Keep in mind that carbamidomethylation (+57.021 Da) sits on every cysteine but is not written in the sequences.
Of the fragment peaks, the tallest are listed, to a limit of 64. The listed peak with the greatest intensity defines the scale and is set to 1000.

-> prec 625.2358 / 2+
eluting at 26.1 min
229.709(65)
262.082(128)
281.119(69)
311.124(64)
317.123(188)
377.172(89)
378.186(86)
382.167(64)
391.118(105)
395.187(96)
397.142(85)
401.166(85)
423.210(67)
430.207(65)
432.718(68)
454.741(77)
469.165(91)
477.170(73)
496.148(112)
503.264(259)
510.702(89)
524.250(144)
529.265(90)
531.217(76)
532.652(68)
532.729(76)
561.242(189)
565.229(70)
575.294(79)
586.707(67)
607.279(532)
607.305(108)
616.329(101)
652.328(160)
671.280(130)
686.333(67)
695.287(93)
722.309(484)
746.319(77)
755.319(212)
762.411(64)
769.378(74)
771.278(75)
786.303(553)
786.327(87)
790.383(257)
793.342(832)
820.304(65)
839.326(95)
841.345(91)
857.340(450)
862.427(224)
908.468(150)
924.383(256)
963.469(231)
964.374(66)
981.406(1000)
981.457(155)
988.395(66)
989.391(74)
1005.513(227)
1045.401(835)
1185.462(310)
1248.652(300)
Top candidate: GM[Oxidation]GMADM[Oxidation]FSDR
Confidence: confident
Could also be: none
Mods: oxidation on M2 and oxidation on M7
Precursor error: -0.2 ppm
Neutral mass: 1248.457 Da
Marked peaks:
262.082: b3
377.172: y3
524.250: y4
607.279: y5-CH4SO
671.280: y5
722.309: y6-CH4SO
786.303: y6
793.342: y7-CH4SO
839.326: y7-H2O
857.340: y7
924.383: y8-CH4SO
981.406: y9-CH4SO
988.395: y8
989.391: y8 iso1
1045.401: y9

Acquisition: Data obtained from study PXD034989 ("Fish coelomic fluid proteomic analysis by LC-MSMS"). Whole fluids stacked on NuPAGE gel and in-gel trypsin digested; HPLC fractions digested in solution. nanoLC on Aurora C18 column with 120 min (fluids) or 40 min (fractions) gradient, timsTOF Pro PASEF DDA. The proteins had been digested by trypsin. Tandem mass spectra were obtained on timsTOF Pro.